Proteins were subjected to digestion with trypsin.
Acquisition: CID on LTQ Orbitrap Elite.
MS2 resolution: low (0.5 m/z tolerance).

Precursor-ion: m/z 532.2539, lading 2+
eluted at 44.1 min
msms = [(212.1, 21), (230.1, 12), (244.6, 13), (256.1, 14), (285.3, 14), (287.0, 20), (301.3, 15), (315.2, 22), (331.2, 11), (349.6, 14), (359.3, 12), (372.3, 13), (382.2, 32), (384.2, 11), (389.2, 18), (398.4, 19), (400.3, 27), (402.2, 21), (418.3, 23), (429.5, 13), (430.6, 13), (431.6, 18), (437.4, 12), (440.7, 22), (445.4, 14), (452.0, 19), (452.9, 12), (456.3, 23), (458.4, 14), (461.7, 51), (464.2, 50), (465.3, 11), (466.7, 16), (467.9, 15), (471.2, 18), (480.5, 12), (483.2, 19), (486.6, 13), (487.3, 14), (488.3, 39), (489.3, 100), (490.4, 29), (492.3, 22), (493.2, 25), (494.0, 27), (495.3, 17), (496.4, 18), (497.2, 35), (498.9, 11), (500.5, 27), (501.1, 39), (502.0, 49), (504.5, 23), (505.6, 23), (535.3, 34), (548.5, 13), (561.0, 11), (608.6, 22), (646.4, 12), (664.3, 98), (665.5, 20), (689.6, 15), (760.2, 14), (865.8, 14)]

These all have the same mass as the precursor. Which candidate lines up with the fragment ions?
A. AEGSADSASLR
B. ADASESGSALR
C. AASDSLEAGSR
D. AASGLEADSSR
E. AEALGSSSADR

D. b and y ions that find a matching peak: 2 for A, 3 for B, 3 for C, 10 for D and 2 for E.

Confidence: confident
Fragment annotation: 464.2 = y4, 535.3 = y5, 664.3 = y6, 461.7 = y9^2, 497.2 = y10^2, 230.1 = b3, 287.0 = b4, 400.3 = b5, 331.2 = y3-H2O, 212.1 = b3-H2O, 382.2 = b5-H2O, 465.3 = y4+i